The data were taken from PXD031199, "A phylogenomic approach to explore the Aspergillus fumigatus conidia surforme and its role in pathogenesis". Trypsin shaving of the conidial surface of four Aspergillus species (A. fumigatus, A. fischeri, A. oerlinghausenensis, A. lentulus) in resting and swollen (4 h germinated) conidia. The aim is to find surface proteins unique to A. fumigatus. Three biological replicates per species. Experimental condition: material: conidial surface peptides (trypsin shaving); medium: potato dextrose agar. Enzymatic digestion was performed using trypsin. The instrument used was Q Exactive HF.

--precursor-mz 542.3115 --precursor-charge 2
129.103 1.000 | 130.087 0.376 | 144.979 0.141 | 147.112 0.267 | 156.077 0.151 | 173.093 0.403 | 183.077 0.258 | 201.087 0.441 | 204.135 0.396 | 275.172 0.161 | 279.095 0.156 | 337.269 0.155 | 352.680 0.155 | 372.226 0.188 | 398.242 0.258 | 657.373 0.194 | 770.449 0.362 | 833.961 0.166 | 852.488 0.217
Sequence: EAIIREPAGK (secure)
Molecular formula: C47H82N14O15
Error: +0.0 ppm
Explained intensity: 74%
Bond coverage: 7 of 9
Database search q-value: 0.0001
Specificity: one end was not made by the enzyme
Order taken from the database: E1-A2, R5-E6
Peaks accounted for: 129.103 y1-H2O, 201.087 b2, 173.093 a2, 204.135 y2, 130.087 y1-NH3, 770.449 y7, 147.112 y1, 183.077 b2-H2O, 657.373 y6, 372.226 y4, 275.172 y3